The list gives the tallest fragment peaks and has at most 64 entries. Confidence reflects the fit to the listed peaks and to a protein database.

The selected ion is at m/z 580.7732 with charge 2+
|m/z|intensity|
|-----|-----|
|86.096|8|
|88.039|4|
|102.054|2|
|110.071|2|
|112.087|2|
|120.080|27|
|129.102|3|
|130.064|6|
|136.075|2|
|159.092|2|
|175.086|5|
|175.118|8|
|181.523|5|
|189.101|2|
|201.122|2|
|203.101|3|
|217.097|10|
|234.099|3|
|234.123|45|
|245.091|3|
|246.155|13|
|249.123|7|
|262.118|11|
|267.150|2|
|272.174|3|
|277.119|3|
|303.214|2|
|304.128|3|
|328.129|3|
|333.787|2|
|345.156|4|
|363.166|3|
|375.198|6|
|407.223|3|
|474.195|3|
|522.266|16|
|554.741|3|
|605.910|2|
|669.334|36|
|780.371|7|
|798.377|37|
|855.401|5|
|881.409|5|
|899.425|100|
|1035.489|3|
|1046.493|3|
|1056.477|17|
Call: NFTEFFEAR - 99%
PTMs: none; Chemical formula: C54H73N13O16; Intensity explained: 76%; Backbone bonds with an ion: 8 of 8; Order not fixed by the main ion series: none
Ions assigned:
- 102.05: immonium E
- 112.09: immonium R-NH3
- 120.08: immonium F
- 175.12: y1
- 234.12: a2
- 245.09: b2-NH3
- 246.16: y2
- 249.12: int(FT)
- 262.12: b2
- 277.12: int(EF)
- 345.16: b3-H2O
- 363.17: b3
- 375.20: y3
- 474.20: b4-H2O
- 522.27: y4
- 669.33: y5
- 780.37: y6-H2O
- 798.38: y6
- 881.41: y7-H2O
- 899.43: y7
- 1046.49: y8

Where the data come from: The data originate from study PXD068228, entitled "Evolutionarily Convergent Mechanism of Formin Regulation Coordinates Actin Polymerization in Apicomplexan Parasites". The sample material stems from Toxoplasma gondii ME49. Recorded for this sample: strain: ME49; extract: in-gel tryptic digest. Digestion enzyme: trypsin. Data were collected on Orbitrap Eclipse.